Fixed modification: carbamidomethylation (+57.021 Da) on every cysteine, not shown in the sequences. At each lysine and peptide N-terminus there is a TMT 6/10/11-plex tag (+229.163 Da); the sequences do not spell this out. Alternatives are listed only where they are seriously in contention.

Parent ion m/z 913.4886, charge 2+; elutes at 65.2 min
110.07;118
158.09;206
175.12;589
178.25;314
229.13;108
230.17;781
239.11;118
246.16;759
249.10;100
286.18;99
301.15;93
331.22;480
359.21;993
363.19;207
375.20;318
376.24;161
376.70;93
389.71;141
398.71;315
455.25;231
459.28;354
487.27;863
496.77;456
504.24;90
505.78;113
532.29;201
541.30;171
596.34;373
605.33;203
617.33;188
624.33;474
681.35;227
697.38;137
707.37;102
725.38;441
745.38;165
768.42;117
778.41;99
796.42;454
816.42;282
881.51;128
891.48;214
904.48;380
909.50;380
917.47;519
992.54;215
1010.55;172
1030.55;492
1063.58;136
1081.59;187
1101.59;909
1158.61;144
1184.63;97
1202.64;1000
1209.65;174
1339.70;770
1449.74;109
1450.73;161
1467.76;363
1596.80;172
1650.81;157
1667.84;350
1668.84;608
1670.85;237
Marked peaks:
* 110.07 = immonium H
* 158.09 = y(1)-NH3
* 175.12 = y(1)
* 229.13 = y(2)-NH3
* 230.17 = tag ion
* 239.11 = HT internal
* 246.16 = y(2)
* 286.18 = TAL internal
* 301.15 = TAQ internal
* 331.22 = a(1)
* 359.21 = b(1)
* 375.20 = y(3)
* 459.28 = a(2)
* 487.27 = b(2)
* 496.77 = b(7)-H2O^2
* 504.24 = y(4)
* 505.78 = b(7)^2
* 532.29 = b(8)-H2O^2
* 541.30 = b(8)^2
* 596.34 = a(3)
* 605.33 = b(9)^2
* 617.33 = y(5)
* 624.33 = b(3)
* 697.38 = a(4)
* 707.37 = b(4)-H2O
* 725.38 = b(4)
* 745.38 = y(6)
* 768.42 = a(5)
* 778.41 = b(5)-H2O
* 796.42 = b(5)
* 816.42 = y(7)
* 881.51 = a(6)
* 904.48 = p-H2O^2
* 909.50 = b(6)
* 917.47 = y(8)
* 992.54 = b(7)-H2O
* 1010.55 = b(7)
* 1030.55 = y(9)
* 1063.58 = b(8)-H2O
* 1081.59 = b(8)
* 1101.59 = y(10)
* 1184.63 = y(11)-H2O
* 1202.64 = y(11)
* 1209.65 = b(9)
* 1339.70 = y(12)
* 1449.74 = y(13)-H2O
* 1450.73 = y(13)-NH3
* 1467.76 = y(13)
Best candidate: EQHTALTAQLEEAR [99%]
Mods: only the fixed ones
Formula: C74[13C]4H129N22[15N]O27
Explained intensity: 81%
Bond coverage: 13 of 13
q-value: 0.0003
Protein: DUF881 domain-containing protein (Dhaf_0148, B8FZD3)
Position in protein: 61-74
Measured neutral mass: 1824.963 Da

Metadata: The biological material was derived from Desulfitobacterium hafniense DCB-2. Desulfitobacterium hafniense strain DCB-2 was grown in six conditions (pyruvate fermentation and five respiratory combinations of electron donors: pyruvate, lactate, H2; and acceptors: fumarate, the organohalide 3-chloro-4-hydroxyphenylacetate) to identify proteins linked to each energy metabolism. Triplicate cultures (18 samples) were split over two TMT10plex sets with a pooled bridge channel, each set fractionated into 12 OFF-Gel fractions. Sample details: strain: DCB-2; material: cells; extract: OFF-Gel peptide fraction; fraction: 03. Digested with trypsin. Fragmentation: HCD; instrument: Orbitrap Fusion Lumos.